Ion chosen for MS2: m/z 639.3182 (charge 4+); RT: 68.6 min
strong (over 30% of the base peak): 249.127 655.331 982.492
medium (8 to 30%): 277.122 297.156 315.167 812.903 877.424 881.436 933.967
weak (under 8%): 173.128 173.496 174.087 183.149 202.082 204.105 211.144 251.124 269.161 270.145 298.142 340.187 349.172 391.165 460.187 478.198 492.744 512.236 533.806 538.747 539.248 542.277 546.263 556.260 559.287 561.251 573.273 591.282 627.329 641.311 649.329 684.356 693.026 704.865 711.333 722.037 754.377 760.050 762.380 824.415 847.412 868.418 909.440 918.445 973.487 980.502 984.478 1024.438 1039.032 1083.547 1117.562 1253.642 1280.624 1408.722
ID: M(diox)INSLPIETDKYHVGLAQYSDK, 90%
PTMs: dioxidation on M1
Formula: C112H176N28O38S
Monoisotopic mass: 2553.2421 Da
Explained intensity: 85%
Bonds covered: 17 of 21
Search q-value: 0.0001
Neutral mass: 2553.244 Da
Identified fragments:
- 349.17: y3
- 512.24: y4
- 711.33: y6
- 824.42: y7
- 881.44: y8
- 980.50: y9
- 1117.56: y10
- 559.29: y10^2
- 1280.62: y11
- 1408.72: y12
- 704.87: y12^2
- 762.38: y13^2
- 812.90: y14^2
- 542.28: y14^3
- 877.42: y15^2
- 933.97: y16^2
- 982.49: y17^2
- 655.33: y17^3
- 1039.03: y18^2
- 693.03: y18^3
- 722.04: y19^3
- 760.05: y20^3
- 277.12: b2
- 391.17: b3
- 478.20: b4
- 591.28: b5
- 868.42: y15-H2O^2
- 973.49: y17-H2O^2
- 460.19: b4-H2O
- 573.27: b5-H2O
- 249.13: a2
- 174.09: internal NS-CO
- 183.15: internal LP-CO
- 202.08: internal NS
- 211.14: internal LP
- 297.16: internal INS-H2O
- 315.17: internal INS
- 340.19: internal PIE
- 556.26: internal PIETD
- 684.36: internal PIETDK

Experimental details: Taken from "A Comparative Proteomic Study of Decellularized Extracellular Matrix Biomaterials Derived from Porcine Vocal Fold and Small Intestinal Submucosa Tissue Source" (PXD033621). The sample was sourced from Sus scrofa. The sample: material: small intestinal submucosa; treatment: decellularized (commercial). enzyme=trypsin. The data come from Orbitrap Fusion.